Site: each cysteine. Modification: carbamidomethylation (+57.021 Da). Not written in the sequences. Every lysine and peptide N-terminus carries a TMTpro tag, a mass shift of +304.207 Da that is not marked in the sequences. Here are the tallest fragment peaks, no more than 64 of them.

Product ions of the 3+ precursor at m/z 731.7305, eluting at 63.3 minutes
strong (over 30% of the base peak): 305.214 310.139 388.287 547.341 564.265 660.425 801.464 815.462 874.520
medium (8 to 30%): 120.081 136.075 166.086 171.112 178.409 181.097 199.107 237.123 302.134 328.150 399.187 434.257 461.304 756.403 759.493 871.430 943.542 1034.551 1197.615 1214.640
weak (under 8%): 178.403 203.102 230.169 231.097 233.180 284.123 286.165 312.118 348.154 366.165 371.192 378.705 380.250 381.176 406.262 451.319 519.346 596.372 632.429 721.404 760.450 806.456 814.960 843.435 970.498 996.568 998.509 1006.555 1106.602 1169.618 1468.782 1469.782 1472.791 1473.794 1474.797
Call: ELLVDCYKPTEAF
Probability correct: 0.99
Mods: only the fixed ones
Calculated monoisotopic mass: 2192.1684 Da
Intensity explained: 73%
Neutral mass: 2192.170 Da
Cleavage: one end was not made by the enzyme
Residues whose order the peaks leave open: P9-T10
Fragment matches: 166.086 y1+, 237.123 y2+, 366.165 y3+, 564.265 y5+, 996.568 y6+, 434.257 b1+, 547.341 b2+, 660.425 b3+, 759.493 b4+, 874.520 b5+, 1034.551 b6+, 1197.615 b7+, 815.462 b8++, 348.154 y3-H2O+, 806.456 b8-H2O++, 406.262 a1+, 519.346 a2+, 632.429 a3+, 1006.555 a6+, 1169.618 a7+, 171.112 int. PT-CO, 181.097 int. PT-H2O, 199.107 int. PT, 203.102 int. TE-CO, 231.097 int. TE, 284.123 int. TEA-H2O, 302.134 int. TEA, 310.139 int. PTE-H2O, 328.150 int. PTE, 399.187 int. PTEA, 596.372 int. YK, 756.403 int. CYK, 760.450 int. KPTE, 871.430 int. DCYK, 120.081 immonium F, 136.075 immonium Y, 305.214 whole tag

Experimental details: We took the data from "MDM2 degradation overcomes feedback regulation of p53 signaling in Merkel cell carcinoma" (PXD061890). The specimen is from Homo sapiens. Protein cleavage by trypsin. Spectra were recorded on Orbitrap Fusion Lumos using HCD fragmentation.